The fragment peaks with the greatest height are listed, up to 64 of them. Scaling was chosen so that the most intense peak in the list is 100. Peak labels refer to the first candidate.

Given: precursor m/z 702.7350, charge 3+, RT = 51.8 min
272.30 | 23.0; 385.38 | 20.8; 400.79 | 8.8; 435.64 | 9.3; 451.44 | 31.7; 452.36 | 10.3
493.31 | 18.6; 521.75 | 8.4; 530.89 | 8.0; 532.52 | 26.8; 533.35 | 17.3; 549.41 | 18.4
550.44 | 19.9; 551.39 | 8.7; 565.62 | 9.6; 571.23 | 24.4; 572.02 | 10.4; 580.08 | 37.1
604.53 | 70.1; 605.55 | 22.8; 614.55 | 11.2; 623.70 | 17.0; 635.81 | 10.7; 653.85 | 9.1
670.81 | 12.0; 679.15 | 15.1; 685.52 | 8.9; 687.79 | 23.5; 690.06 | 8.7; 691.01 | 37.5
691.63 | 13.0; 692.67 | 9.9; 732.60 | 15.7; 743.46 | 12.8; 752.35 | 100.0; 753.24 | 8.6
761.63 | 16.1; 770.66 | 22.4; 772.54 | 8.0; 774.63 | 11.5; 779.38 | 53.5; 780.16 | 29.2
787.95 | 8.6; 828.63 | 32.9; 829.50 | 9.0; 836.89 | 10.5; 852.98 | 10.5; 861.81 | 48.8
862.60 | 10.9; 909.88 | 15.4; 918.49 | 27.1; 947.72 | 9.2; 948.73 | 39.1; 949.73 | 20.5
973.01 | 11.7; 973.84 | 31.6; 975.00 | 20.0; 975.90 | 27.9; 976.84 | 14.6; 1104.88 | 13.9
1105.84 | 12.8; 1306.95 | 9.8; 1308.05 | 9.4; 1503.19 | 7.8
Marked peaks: {"y(2)": 272.30, "y(3)": 385.38, "b(6)(2+)": 451.44, "y(4)": 532.52, "b(9)-H2O(2+)": 571.23, "b(9)(2+)": 580.08, "b(3)": 604.53, "b(3)+i": 605.55, "y(5)-NH3 or b(10)-H2O(2+)": 614.55, "b(10)(2+)": 623.70, "b(11)-H2O(2+)": 679.15, "y(6)": 732.60, "y(14)(2+)": 752.35, "b(13)(2+)": 787.95, "b(14)(2+)": 861.81, "b(15)(2+)": 918.49, "y(8)": 948.73, "y(8)+i": 949.73, "y(10)": 1104.88, "y(12)": 1306.95, "y(12)+i": 1308.05, "y(14)": 1503.19}
Proposed peptide: NGK(+304.21)PVTTGVSETVFLPR
Match confidence: almost certain, 99%
Monoisotopic mass: 2105.1805 Da
Error: +1.2 ppm
Intensity explained: 48%
From protein: HLA class II histocompatibility antigen, DR alpha chain (HLA-DRA, P01903)
Residues: 149-165
Protein's organism: Homo sapiens
Observed mass: 2105.183 Da

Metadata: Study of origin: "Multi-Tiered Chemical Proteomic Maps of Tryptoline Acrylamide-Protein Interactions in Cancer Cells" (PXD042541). The sample analysed here came from Homo sapiens. The sample: strain: Ramos; material: cells. The peptides result from digestion with trypsin. Fragmentation was carried out by CID. Fragment masses are of low resolution, good to about 0.5 m/z.